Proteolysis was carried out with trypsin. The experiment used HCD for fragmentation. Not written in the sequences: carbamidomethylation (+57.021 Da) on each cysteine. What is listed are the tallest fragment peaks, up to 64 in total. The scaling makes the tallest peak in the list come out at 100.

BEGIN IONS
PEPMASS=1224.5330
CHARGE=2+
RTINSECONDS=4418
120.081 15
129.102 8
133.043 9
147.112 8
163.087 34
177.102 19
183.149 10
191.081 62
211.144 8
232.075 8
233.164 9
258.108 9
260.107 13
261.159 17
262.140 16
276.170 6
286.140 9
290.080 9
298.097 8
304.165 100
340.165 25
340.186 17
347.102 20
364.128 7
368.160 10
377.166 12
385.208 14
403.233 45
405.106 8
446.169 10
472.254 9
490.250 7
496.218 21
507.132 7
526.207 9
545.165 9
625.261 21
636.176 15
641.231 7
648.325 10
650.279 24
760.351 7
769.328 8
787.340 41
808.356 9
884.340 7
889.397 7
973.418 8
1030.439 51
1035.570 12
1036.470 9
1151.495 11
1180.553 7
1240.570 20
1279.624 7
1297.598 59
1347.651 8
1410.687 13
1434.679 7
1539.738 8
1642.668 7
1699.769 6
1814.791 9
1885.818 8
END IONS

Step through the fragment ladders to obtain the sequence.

The precursor appears at m/z 1224.5330 with charge 2+; its neutral mass is 2447.051 Da.

The y ladder begins at 19.018 (water plus a proton) and is read from the C-terminus:
y1 147.112: +128.094 = K
y2 262.140: +115.028 = D
y3 377.166: +115.026 = D
y4 490.250: +113.084 = L/I
y5 650.279: +160.029 = C(+57.02)
y6 787.340: +137.061 = H
y7 973.418: +186.078 = W
y8 1030.439: +57.021 = G
y10 1240.570: +210.131 = a gap, perhaps L/I + P
y11 1297.598: +57.028 = G
y12 1410.687: +113.089 = L/I
y13 1539.738: +129.051 = E
y14 1699.769: +160.031 = C(+57.02)
y15 1814.791: +115.022 = D
y16 1885.818: +71.027 = A
Difference between MH+ and the last y ion: 562.24 = a stretch that the mass alone does not identify

Stepping through the b ions from the N-terminus, beginning from a proton (1.007):
b1 191.081: +190.074 = F with the terminal +43.01
b2 304.165: +113.084 = L/I
b3 403.233: +99.068 = V
b ion 1151.495: +748.262 = a stretch that the mass alone does not identify

Joining the ladders at b 403.233 and y 1885.818: 160.01 = C(+57.02)

What the steps support is [Carbamyl]-FLVCADCELG[210.131 Da]GWHCLDDK; they leave the rest open. I and L are not distinguished.

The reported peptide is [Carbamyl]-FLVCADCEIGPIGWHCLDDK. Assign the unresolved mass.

210.131: PI, 210.137 by calculation
Its calculated mass is 2447.071 Da, and the precursor gives 2447.051.

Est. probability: 0.90
Peak identities:
| m/z | ion |
|---|---|
| 120.081 | imm(F) |
| 129.102 | y1-H2O |
| 133.043 | imm(C(cam)) |
| 147.112 | y1 |
| 163.087 | a1 |
| 183.149 | int(PI-CO) |
| 191.081 | b1 |
| 211.144 | int(PI) |
| 232.075 | int(CA) |
| 260.107 | int(VC) |
| 262.140 | y2 |
| 276.170 | a2 |
| 290.080 | int(CE) |
| 298.097 | int(HC) |
| 304.165 | b2 |
| 347.102 | int(CAD) |
| 377.166 | y3 |
| 403.233 | b3 |
| 405.106 | int(DCE) |
| 446.169 | int(VCAD) |
| 490.250 | y4 |
| 507.132 | int(CADC) |
| 526.207 | int(HCLD) |
| 650.279 | y5 |
| 769.328 | y6-H2O |
| 787.340 | y6 |
| 973.418 | y7 |
| 1030.439 | y8 |
| 1036.470 | b17++ |
| 1151.495 | b9 |
| 1240.570 | y10 |
| 1297.598 | y11 |
| 1410.687 | y12 |
| 1539.738 | y13 |
| 1699.769 | y14 |
| 1814.791 | y15 |
| 1885.818 | y16 |